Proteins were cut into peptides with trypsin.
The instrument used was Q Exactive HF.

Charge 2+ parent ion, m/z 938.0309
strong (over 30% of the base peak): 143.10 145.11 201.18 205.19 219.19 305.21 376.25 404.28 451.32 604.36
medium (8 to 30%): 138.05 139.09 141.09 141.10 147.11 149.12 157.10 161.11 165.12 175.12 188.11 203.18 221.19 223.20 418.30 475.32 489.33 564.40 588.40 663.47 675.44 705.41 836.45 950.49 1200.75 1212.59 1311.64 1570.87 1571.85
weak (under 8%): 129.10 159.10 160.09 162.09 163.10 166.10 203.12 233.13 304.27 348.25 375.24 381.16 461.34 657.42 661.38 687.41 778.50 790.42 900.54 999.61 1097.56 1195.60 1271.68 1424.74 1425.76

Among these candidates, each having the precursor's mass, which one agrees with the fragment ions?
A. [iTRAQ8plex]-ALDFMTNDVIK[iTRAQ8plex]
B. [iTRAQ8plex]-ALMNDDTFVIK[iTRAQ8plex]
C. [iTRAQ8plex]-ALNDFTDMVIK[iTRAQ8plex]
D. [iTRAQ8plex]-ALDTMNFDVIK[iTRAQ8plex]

[iTRAQ8plex]-ALDTMNFDVIK[iTRAQ8plex], listed as D. Ion types: b and y; matched: 12 for A, 8 for B, 8 for C and 15 for D.

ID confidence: firm, 99%
Labelled peaks:
305.21	tag ion
348.25	a1
376.25	b1
451.32	y1
461.34	a2
489.33	b2
564.40	y2
604.36	b3
663.47	y3
687.41	b4-18
705.41	b4
778.50	y4
836.45	b5
950.49	b6
1097.56	b7
1212.59	b8
1271.68	y8
1311.64	b9
1424.74	b10